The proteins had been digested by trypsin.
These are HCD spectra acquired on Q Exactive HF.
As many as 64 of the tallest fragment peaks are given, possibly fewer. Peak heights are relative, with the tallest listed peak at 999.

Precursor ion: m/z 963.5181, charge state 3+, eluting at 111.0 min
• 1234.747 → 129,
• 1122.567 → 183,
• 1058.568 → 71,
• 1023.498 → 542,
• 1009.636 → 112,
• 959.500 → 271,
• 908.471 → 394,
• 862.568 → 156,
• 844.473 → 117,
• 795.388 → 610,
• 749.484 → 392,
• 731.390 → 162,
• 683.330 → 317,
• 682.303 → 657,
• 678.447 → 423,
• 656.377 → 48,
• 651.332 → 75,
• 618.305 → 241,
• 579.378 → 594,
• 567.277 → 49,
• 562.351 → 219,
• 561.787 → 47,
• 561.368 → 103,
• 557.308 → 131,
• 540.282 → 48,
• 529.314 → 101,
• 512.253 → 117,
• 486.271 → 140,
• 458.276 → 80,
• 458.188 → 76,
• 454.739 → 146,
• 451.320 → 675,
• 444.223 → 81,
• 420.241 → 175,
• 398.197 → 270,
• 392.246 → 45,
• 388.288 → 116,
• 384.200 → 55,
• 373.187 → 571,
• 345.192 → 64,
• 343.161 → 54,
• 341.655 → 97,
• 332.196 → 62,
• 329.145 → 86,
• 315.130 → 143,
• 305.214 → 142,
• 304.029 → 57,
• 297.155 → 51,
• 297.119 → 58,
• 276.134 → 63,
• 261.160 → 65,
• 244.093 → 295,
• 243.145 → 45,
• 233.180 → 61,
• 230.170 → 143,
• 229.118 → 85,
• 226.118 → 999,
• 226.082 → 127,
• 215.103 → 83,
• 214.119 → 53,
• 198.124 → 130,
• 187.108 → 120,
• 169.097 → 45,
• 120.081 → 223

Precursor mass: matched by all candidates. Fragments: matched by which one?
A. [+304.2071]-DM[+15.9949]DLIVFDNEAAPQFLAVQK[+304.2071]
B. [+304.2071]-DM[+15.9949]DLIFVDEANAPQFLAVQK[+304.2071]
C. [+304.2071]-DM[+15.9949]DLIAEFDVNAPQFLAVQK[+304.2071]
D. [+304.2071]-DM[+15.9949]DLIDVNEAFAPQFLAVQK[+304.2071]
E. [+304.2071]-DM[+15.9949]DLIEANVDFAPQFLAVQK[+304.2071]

Option D, [+304.2071]-DM[+15.9949]DLIDVNEAFAPQFLAVQK[+304.2071]. b and y ions matched: 12 for A, 12 for B, 12 for C, 14 for D and 12 for E.

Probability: 0.99
Explained peaks:
ion	m/z
internal PQ	226.118
y(1)	451.320
b(3)	682.303
b(4)	795.388
y(2)	579.378
internal PQF	373.187
b(6)	1023.498
y(3)	678.447
b(5)	908.471
y(4)	749.484
internal NE	244.093
b(6)-CH4SO	959.500
b(3)-CH4SO	618.305
immonium F	120.081
y(2)-NH3	562.351
b(7)	1122.567
b(1)	420.241
b(4)-CH4SO	731.390
y(5)	862.568
internal NEA	315.130
tag ion	305.214
internal PQFL	486.271
internal PQFLA	557.308
internal PQ-CO	198.124
y(8)	1234.747
internal NE-H2O	226.082
internal DV-CO	187.108
b(5)-CH4SO	844.473
y(6)	1009.636
y(2)-H2O	561.368
internal DVN	329.145
internal DL	229.118
internal DV	215.103
internal FAPQ	444.223
internal DVNE	458.188
b(7)-CH4SO	1058.568
internal FL	261.160
internal QF	276.134
internal FLA	332.196
internal NEA-H2O	297.119
internal VNE	343.161
internal VN	214.119
internal APQ	297.155
b(2)	567.277
internal PQFLAV	656.377
a(1)	392.246
internal AP	169.097